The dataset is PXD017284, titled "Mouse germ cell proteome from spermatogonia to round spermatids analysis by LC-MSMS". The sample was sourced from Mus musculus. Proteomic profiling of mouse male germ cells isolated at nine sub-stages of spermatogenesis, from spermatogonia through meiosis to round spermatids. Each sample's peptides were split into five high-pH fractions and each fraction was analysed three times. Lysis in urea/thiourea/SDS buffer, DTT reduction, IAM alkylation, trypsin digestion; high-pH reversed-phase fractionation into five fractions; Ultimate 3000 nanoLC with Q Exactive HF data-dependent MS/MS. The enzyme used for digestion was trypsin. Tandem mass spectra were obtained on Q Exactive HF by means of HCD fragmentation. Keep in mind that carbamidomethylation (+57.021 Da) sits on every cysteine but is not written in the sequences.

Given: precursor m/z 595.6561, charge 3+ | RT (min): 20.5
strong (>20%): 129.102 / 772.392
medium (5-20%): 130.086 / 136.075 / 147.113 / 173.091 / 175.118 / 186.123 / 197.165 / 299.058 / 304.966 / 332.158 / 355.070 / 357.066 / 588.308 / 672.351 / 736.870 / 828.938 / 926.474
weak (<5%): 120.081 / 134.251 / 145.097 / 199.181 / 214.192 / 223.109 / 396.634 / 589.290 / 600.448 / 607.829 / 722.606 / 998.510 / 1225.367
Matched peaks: y1 +R at 175.12, y6 at 588.31, y12++ at 607.83, y14++ +EE at 736.87, y15++ +A at 772.39, y16++ +I at 828.94, b6 at 672.35, y9-NH3 at 926.47, a2 at 214.19
Peptide candidates:
  KIAEETAVAQRPGGTTR [0.90]
PTMs: none | Monoisotopic mass: 1783.9541 Da | Mass error: -4.2 ppm | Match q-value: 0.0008 | Protein's organism: Mus musculus